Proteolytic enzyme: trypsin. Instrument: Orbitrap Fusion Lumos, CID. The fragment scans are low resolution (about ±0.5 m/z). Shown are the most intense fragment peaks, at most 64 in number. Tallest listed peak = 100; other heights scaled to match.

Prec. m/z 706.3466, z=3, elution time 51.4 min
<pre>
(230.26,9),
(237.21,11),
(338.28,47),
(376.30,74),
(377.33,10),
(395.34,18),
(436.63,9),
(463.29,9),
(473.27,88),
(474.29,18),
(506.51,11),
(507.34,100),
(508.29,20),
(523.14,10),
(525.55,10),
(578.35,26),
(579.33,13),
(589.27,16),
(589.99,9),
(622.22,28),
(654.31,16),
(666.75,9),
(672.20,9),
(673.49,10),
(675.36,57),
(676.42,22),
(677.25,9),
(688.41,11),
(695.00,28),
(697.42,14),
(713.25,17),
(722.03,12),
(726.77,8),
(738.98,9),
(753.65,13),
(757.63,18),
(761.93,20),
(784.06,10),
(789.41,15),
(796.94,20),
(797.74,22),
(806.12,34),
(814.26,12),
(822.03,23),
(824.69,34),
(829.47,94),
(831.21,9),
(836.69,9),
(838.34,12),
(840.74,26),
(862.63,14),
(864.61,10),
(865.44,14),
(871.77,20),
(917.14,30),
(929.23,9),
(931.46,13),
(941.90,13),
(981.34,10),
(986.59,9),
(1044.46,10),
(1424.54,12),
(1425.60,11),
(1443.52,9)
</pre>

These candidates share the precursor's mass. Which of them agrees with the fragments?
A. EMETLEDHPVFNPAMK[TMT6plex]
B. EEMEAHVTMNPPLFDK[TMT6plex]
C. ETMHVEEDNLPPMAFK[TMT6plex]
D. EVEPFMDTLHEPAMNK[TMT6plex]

EMETLEDHPVFNPAMK[TMT6plex], listed as A. Matched b and y fragment ions: 14 for A, 6 for B, 6 for C and 7 for D.

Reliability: 99%
Peak annotations: 507.34 is y2; 473.27 is b4-18; 376.30 is y1; 675.36 is y4; 338.28 is y4^2; 806.12 is b14^2; 578.35 is y3; 676.42 is y4 isotope; 796.94 is b14-18^2; 871.77 is b15^2; 508.29 is y2 isotope; 474.29 is b4-18 isotope; 395.34 is y5^2; 757.63 is y11^2; 789.41 is y5; 862.63 is b15-18^2; 579.33 is y3 isotope; 722.03 is b12^2; 814.26 is y12^2; 864.61 is y13^2; 377.33 is y1 isotope; 929.23 is y14^2